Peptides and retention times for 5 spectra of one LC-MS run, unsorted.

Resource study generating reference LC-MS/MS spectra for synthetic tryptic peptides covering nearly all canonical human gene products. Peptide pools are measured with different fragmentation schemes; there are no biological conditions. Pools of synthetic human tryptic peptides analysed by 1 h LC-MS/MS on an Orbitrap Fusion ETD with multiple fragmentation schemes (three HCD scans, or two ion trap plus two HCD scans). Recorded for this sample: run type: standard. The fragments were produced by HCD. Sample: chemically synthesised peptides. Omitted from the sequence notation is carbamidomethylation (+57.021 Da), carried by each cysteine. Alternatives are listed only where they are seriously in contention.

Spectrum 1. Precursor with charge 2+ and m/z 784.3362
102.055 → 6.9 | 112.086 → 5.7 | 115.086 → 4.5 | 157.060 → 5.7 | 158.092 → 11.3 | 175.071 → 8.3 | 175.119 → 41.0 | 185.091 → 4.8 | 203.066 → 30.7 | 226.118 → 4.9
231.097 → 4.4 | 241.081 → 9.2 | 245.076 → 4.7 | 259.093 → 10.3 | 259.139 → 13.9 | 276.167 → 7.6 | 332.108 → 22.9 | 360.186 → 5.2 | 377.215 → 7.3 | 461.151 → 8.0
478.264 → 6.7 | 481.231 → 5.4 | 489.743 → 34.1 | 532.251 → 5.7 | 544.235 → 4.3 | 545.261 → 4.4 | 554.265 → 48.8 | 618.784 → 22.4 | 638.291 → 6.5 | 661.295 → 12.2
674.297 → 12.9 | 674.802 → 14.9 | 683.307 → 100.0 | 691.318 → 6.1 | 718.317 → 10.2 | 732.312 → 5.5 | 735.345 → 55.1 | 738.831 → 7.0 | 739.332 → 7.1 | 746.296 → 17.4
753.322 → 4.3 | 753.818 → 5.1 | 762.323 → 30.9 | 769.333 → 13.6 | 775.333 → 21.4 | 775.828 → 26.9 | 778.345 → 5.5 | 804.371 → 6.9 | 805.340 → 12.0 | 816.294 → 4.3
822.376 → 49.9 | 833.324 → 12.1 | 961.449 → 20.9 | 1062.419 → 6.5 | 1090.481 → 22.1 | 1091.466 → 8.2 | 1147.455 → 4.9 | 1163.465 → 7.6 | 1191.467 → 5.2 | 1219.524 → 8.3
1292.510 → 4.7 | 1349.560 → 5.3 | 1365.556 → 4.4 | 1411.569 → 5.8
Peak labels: 175.119 y1; 276.167 y2; 377.215 y3; 478.264 y4; 638.291 y5; 735.345 y6; 822.376 y7; 489.743 y8++; 554.265 y9++; 618.784 y10++; 683.307 y11++; 203.066 b2; 332.108 b3; 461.151 b4; 746.296 b6; 833.324 b7; 1191.467 b10; 1292.510 b11; 158.092 y1-NH3; 259.139 y2-NH3; 360.186 y3-NH3; 718.317 y6-NH3; 804.371 y7-H2O; 961.449 y8-NH3; 481.231 y8-NH3++; 545.261 y9-H2O++; 674.297 y11-H2O++; 732.312 y12-NH3++; 816.294 b7-NH3; 175.071 a2; 1163.465 a10; 775.333 p-H2O++; 775.828 p-NH3++; 185.091 internal SP; 231.097 internal EE-CO; 241.081 internal EE-H2O; 245.076 internal DE; 259.093 internal EE; 544.235 internal EEER; 102.055 imm. E; 112.086 imm. R-NH3; 674.802 y11-H2O++ isotope
Suggested sequence: SDEEERSPCTTTR
Confidence: 99%
Eluted at 11.9 min

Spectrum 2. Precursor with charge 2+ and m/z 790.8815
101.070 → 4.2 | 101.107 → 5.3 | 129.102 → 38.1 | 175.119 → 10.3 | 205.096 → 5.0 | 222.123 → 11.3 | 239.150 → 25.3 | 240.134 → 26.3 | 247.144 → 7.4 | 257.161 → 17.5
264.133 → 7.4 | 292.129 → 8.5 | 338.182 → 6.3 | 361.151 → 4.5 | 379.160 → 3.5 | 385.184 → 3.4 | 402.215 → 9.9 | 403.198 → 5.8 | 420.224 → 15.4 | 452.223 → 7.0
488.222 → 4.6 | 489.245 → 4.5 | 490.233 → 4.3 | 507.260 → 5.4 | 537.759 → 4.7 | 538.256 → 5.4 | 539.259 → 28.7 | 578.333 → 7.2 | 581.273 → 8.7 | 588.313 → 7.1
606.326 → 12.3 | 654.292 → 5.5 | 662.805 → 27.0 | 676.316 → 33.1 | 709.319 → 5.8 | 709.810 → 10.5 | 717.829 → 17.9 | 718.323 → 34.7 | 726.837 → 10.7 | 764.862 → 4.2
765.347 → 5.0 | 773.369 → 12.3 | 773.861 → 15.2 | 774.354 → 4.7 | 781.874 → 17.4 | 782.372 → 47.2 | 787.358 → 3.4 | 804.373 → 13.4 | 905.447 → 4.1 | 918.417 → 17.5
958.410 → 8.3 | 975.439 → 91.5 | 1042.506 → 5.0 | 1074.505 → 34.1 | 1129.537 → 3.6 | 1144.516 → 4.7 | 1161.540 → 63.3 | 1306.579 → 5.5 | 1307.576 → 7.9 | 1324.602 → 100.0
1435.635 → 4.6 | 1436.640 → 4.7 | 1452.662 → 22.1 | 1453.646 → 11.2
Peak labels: 175.119 y1; 338.182 y2; 452.223 y3; 539.259 y4; 676.316 y5; 804.373 y6; 918.417 y7; 975.439 y8; 488.222 y8++; 1074.505 y9; 537.759 y9++; 1161.540 y10; 581.273 y10++; 1324.602 y11; 662.805 y11++; 1452.662 y12; 726.837 y12++; 257.161 b2; 420.224 b3; 507.260 b4; 606.326 b5; 905.447 b8; 1042.506 b9; 1129.537 b10; 958.410 y8-NH3; 1144.516 y10-NH3; 1307.576 y11-NH3; 654.292 y11-NH3++; 1435.635 y12-NH3; 717.829 y12-H2O++; 718.323 y12-NH3++; 239.150 b2-H2O; 240.134 b2-NH3; 402.215 b3-H2O; 403.198 b3-NH3; 489.245 b4-H2O; 490.233 b4-NH3; 588.313 b5-H2O; 101.107 a1; 578.333 a5; 781.874 p-H2O++; 782.372 p-NH3++; 264.133 internal QY-CO; 292.129 internal QY; 361.151 internal QYS-H2O; 379.160 internal QYS; 101.070 imm. Q; 538.256 y9++ isotope; 1436.640 y12-NH3 isotope
Suggested sequence: KQYSVGNQHSNYR
Confidence: 99%
Eluted at 12.9 min

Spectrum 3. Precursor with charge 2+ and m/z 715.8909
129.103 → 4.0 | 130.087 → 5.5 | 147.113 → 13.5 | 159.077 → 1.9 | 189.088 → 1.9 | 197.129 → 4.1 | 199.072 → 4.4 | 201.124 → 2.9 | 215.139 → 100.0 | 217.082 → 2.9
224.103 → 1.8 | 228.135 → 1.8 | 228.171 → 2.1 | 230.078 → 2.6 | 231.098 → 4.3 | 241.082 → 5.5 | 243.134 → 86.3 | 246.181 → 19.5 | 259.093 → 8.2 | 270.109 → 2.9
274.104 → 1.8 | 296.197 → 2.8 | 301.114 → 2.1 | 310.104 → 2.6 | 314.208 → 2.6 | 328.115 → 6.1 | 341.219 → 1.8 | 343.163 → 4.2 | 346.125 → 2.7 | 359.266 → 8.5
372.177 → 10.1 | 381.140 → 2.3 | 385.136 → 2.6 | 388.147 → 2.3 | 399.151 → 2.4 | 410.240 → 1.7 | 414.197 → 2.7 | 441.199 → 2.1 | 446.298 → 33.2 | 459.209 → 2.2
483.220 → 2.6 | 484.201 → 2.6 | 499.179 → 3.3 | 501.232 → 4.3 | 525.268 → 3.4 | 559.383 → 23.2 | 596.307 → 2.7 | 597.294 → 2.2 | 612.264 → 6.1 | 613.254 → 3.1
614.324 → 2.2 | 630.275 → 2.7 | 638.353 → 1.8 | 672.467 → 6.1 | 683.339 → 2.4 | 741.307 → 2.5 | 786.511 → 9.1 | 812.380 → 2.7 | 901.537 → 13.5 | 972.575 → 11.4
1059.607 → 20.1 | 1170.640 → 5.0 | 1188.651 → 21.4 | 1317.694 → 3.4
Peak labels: 147.113 y1; 246.181 y2; 359.266 y3; 446.298 y4; 559.383 y5; 672.467 y6; 786.511 y7; 901.537 y8; 972.575 y9; 1059.607 y10; 1188.651 y11; 1317.694 y12; 243.134 b2; 372.177 b3; 459.209 b4; 129.103 y1-H2O; 130.087 y1-NH3; 228.171 y2-H2O; 1170.640 y11-H2O; 441.199 b4-H2O; 741.307 b7-H2O; 215.139 a2; 159.077 internal SA; 189.088 internal ES-CO; 199.072 internal ES-H2O; 201.124 internal LS; 217.082 internal ES; 228.135 internal NI; 230.078 internal DN; 231.098 internal EE-CO; 241.082 internal EE-H2O; 259.093 internal EE; 274.104 internal SAD; 296.197 internal ILS-H2O; 301.114 internal ADN; 314.208 internal ILS; 328.115 internal EES-H2O; 341.219 internal NIL; 343.163 internal DNI; 346.125 internal EES; 388.147 internal SADN; 414.197 internal ADNI
Suggested sequence: LEESADNILSIVK
Confidence: 99%
Eluted at 45.6 min

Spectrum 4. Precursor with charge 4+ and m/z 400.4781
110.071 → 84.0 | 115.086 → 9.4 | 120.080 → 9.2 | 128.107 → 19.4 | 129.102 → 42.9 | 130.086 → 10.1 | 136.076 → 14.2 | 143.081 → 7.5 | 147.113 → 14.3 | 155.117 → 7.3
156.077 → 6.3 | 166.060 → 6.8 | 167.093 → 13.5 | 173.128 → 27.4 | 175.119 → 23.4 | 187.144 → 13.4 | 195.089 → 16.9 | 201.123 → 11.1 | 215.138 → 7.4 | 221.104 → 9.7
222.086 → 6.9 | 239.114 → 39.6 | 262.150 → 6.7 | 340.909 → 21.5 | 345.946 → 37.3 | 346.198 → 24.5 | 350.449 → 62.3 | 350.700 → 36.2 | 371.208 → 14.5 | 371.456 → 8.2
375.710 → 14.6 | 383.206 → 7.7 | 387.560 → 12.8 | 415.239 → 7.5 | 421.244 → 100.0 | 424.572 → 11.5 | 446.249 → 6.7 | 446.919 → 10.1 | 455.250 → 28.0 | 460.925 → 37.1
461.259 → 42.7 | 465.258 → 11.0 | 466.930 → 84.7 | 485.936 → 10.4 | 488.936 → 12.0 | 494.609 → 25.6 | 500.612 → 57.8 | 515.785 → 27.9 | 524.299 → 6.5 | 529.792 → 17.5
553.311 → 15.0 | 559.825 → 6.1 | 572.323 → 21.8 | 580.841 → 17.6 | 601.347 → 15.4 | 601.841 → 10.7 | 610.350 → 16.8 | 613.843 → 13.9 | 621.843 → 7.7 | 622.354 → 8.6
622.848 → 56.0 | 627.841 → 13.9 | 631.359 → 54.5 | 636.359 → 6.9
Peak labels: 175.119 y1; 262.150 y2; 524.299 y8++; 580.841 y9++; 387.560 y9+++; 631.359 y10++; 421.244 y10+++; 466.930 y11+++; 350.449 y11++++; 500.612 y12+++; 375.710 y12++++; 201.123 b2; 465.258 y7-NH3++; 515.785 y8-NH3++; 572.323 y9-NH3++; 622.354 y10-H2O++; 622.848 y10-NH3++; 173.128 a2; 187.144 internal TL-CO; 215.138 internal TL; 221.104 internal TH-H2O; 239.114 internal TH; 110.071 imm. H; 350.700 y11++++ isotope
Suggested sequence: VTHTLTMRQRISR
Confidence: 98%
Eluted at 16.7 min

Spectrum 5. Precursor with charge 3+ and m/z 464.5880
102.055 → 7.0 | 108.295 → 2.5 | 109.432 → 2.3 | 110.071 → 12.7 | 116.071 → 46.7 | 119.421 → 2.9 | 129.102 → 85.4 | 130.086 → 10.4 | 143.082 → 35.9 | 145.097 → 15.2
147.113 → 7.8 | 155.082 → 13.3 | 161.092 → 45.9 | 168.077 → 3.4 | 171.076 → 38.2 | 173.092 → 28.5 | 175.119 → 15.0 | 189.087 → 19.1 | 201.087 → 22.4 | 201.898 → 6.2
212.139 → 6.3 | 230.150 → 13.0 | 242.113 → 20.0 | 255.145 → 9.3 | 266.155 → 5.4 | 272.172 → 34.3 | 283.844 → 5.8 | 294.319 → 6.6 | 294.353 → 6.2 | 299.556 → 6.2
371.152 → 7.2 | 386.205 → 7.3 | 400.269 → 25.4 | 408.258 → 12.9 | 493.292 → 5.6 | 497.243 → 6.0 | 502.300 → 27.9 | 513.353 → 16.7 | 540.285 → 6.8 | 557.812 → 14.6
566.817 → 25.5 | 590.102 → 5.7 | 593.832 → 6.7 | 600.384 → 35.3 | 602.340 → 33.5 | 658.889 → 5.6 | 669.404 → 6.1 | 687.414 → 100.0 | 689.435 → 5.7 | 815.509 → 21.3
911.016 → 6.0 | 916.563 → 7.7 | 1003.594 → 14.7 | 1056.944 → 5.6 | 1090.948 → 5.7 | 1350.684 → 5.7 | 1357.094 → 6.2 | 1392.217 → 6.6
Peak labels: 175.119 y1; 272.172 y2; 400.269 y3; 513.353 y4; 600.384 y5; 687.414 y6; 815.509 y7; 408.258 y7++; 916.563 y8; 1003.594 y9; 502.300 y9++; 566.817 y10++; 602.340 y11++; 189.087 b2; 255.145 y2-NH3; 669.404 y6-H2O; 493.292 y9-H2O++; 557.812 y10-H2O++; 593.832 y11-NH3++; 171.076 b2-H2O; 242.113 b3-H2O; 371.152 b4-H2O; 161.092 a2; 145.097 internal TA-CO; 155.082 internal TA-H2O; 173.092 internal TA; 201.087 internal AE; 212.139 internal TK-H2O; 230.150 internal TK; 102.055 imm. E
Suggested sequence: STAESTKSSIKPR
Confidence: 99%
Eluted at 11.3 min